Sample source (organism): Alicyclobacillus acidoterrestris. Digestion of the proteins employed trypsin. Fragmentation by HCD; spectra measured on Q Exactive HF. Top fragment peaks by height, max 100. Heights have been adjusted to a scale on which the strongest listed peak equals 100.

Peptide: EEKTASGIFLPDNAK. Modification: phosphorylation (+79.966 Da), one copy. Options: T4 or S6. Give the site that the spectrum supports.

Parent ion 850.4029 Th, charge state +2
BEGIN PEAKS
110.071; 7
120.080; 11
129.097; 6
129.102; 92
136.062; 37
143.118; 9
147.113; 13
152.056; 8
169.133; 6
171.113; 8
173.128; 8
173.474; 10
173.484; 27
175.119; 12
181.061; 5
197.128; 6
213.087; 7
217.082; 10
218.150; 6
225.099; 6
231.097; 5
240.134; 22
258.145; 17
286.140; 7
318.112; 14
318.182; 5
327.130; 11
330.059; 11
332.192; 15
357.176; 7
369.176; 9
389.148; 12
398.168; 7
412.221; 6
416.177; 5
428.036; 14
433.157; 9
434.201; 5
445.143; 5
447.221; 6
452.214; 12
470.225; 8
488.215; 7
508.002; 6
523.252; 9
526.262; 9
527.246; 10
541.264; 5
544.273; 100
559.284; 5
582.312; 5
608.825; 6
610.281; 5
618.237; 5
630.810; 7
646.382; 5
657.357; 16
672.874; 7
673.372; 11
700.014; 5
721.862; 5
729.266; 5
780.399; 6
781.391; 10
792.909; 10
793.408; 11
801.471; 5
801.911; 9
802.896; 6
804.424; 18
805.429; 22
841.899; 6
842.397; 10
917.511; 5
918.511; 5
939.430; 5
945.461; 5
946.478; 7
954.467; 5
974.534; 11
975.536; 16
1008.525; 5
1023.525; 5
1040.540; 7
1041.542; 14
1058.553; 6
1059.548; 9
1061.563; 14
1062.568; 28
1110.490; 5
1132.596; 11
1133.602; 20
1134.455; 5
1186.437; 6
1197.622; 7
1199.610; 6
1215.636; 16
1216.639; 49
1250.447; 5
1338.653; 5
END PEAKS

T4 fits y10 at 1061.563 and y11 at 1132.596; the alternative, S6, fails to. Site assignment: T4 (EEKT[+79.9663]ASGIFLPDNAK).

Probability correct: 95%
Lower-ranked matches: EKET[+79.9663]ASGIFLPDNAK, probability 5%
Marked peaks for the first candidate: y1 (147.113), y2 (218.150), y3 (332.192), y4 (447.221), y5 (544.273), y6 (657.357), y7 (804.424), y8 (917.511), y9 (974.534), y10 (1061.563), y11 (1132.596), y1-H2O (129.102), y5-H2O (526.262), y5-NH3 (527.246), y12-H3PO4 (1215.636), b3-H2O (369.176), b4-H3PO4 (470.225), b5-H3PO4 (541.264), b9-H3PO4 (945.461), b10-H3PO4 (1058.553), a2 (231.097), int SGI-H2O (240.134), int SGI (258.145), int GIF (318.182), int PDN (327.130), int PDNA (398.168), immonium F (120.080), y8 isotope (918.511)